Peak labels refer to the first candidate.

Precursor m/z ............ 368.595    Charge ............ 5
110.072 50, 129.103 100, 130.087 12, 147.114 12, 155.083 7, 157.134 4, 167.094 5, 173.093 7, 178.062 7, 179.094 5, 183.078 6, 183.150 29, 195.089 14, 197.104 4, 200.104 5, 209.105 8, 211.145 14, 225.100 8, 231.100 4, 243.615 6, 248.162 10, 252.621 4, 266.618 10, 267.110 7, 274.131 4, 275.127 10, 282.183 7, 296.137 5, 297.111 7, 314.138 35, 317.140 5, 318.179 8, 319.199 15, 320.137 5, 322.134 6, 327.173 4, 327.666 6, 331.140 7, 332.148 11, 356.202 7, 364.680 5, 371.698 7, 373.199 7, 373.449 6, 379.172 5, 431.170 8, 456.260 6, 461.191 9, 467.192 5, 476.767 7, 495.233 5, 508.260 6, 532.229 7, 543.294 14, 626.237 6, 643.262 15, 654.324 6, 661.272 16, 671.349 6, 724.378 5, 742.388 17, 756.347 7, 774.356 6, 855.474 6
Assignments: [(147.114, "y1 +K"), (248.162, "y2 +T"), (319.199, "y3 +A"), (456.260, "y4 +H"), (543.294, "y5 +S"), (671.349, "y6 +Q"), (742.388, "y7 +A"), (371.698, "y7^2"), (855.474, "y8 +L"), (476.767, "y9^2 +P"), (318.179, "y9^3"), (317.140, "b2 +(ac)-HH"), (129.103, "y1-H2O"), (130.087, "y1-NH3"), (654.324, "y6-NH3"), (327.173, "y6-H2O^2"), (327.666, "y6-NH3^2"), (724.378, "y7-H2O"), (282.183, "int. PLA"), (296.137, "int. SHA"), (467.192, "int. HEAE"), (110.072, "immonium H")]
Sequence: (ac)-HHEAEIKPLAQSHATK (90%)
PTMs: acetylation on the N-terminus | Bond coverage: 10 of 15 | From protein: Myoglobin (MB, P02144) | Taxon: Homo sapiens | Order taken from the database: H1-H2, E3-K7

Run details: In terms of species, the sample is from Homo sapiens. Fragmentation = HCD.